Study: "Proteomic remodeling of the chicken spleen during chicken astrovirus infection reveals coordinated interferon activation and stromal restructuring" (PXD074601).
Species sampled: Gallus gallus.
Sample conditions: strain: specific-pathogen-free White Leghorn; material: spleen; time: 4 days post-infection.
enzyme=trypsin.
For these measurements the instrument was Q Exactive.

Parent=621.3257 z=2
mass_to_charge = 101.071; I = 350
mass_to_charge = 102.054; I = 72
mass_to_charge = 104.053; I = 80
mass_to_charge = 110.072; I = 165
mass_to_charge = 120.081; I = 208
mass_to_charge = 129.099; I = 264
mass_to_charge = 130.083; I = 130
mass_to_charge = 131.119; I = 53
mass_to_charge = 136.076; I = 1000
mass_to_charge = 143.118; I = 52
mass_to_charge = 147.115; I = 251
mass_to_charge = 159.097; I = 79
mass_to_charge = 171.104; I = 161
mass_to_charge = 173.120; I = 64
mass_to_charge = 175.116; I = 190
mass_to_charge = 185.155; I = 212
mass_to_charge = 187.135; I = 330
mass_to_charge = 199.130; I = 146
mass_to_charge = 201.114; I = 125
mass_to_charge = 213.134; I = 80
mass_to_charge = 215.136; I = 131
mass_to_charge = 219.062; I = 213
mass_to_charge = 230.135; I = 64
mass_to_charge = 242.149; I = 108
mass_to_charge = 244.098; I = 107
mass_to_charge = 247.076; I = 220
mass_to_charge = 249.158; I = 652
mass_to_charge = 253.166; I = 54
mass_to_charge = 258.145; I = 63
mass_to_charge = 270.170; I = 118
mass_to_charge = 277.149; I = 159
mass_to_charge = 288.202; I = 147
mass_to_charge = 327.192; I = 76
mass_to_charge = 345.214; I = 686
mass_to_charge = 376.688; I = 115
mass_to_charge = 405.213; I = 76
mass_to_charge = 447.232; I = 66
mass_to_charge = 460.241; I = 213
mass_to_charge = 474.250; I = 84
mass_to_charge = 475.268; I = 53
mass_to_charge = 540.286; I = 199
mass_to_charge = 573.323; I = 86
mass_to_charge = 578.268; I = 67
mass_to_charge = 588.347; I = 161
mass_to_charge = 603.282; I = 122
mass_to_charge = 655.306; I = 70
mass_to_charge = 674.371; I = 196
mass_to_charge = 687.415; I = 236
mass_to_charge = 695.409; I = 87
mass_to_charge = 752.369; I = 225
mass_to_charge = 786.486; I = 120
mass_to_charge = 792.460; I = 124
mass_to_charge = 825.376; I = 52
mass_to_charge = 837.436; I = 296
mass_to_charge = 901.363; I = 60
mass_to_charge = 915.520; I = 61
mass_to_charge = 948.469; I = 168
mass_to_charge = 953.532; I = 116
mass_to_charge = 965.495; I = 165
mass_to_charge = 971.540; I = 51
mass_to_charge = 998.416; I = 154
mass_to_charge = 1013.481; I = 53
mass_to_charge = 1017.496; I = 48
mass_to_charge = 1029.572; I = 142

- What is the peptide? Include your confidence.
  YLQYTIDPTK
Est. probability: 0.99

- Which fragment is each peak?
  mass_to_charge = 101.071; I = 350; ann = imm. Q
mass_to_charge = 102.054; I = 72; ann = unknown
mass_to_charge = 104.053; I = 80; ann = unknown
mass_to_charge = 110.072; I = 165; ann = unknown
mass_to_charge = 120.081; I = 208; ann = unknown
mass_to_charge = 129.099; I = 264; ann = unknown
mass_to_charge = 130.083; I = 130; ann = unknown
mass_to_charge = 131.119; I = 53; ann = unknown
mass_to_charge = 136.076; I = 1000; ann = imm. Y
mass_to_charge = 143.118; I = 52; ann = unknown
mass_to_charge = 147.115; I = 251; ann = y1
mass_to_charge = 159.097; I = 79; ann = unknown
mass_to_charge = 171.104; I = 161; ann = unknown
mass_to_charge = 173.120; I = 64; ann = unknown
mass_to_charge = 175.116; I = 190; ann = unknown
mass_to_charge = 185.155; I = 212; ann = unknown
mass_to_charge = 187.135; I = 330; ann = unknown
mass_to_charge = 199.130; I = 146; ann = unknown
mass_to_charge = 201.114; I = 125; ann = unknown
mass_to_charge = 213.134; I = 80; ann = unknown
mass_to_charge = 215.136; I = 131; ann = unknown
mass_to_charge = 219.062; I = 213; ann = unknown
mass_to_charge = 230.135; I = 64; ann = unknown
mass_to_charge = 242.149; I = 108; ann = unknown
mass_to_charge = 244.098; I = 107; ann = unknown
mass_to_charge = 247.076; I = 220; ann = unknown
mass_to_charge = 249.158; I = 652; ann = a2
mass_to_charge = 253.166; I = 54; ann = unknown
mass_to_charge = 258.145; I = 63; ann = unknown
mass_to_charge = 270.170; I = 118; ann = unknown
mass_to_charge = 277.149; I = 159; ann = unknown
mass_to_charge = 288.202; I = 147; ann = unknown
mass_to_charge = 327.192; I = 76; ann = unknown
mass_to_charge = 345.214; I = 686; ann = y3
mass_to_charge = 376.688; I = 115; ann = unknown
mass_to_charge = 405.213; I = 76; ann = b3
mass_to_charge = 447.232; I = 66; ann = unknown
mass_to_charge = 460.241; I = 213; ann = y4
mass_to_charge = 474.250; I = 84; ann = y8-H2O²⁺
mass_to_charge = 475.268; I = 53; ann = unknown
mass_to_charge = 540.286; I = 199; ann = unknown
mass_to_charge = 573.323; I = 86; ann = y5
mass_to_charge = 578.268; I = 67; ann = unknown
mass_to_charge = 588.347; I = 161; ann = unknown
mass_to_charge = 603.282; I = 122; ann = unknown
mass_to_charge = 655.306; I = 70; ann = unknown
mass_to_charge = 674.371; I = 196; ann = y6
mass_to_charge = 687.415; I = 236; ann = unknown
mass_to_charge = 695.409; I = 87; ann = unknown
mass_to_charge = 752.369; I = 225; ann = unknown
mass_to_charge = 786.486; I = 120; ann = unknown
mass_to_charge = 792.460; I = 124; ann = unknown
mass_to_charge = 825.376; I = 52; ann = unknown
mass_to_charge = 837.436; I = 296; ann = y7
mass_to_charge = 901.363; I = 60; ann = unknown
mass_to_charge = 915.520; I = 61; ann = unknown
mass_to_charge = 948.469; I = 168; ann = y8-NH3
mass_to_charge = 953.532; I = 116; ann = unknown
mass_to_charge = 965.495; I = 165; ann = y8
mass_to_charge = 971.540; I = 51; ann = unknown
mass_to_charge = 998.416; I = 154; ann = unknown
mass_to_charge = 1013.481; I = 53; ann = unknown
mass_to_charge = 1017.496; I = 48; ann = unknown
mass_to_charge = 1029.572; I = 142; ann = unknown

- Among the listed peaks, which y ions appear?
  y1, y3, y4, y5, y6, y7 and y8.

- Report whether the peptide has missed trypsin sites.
  None.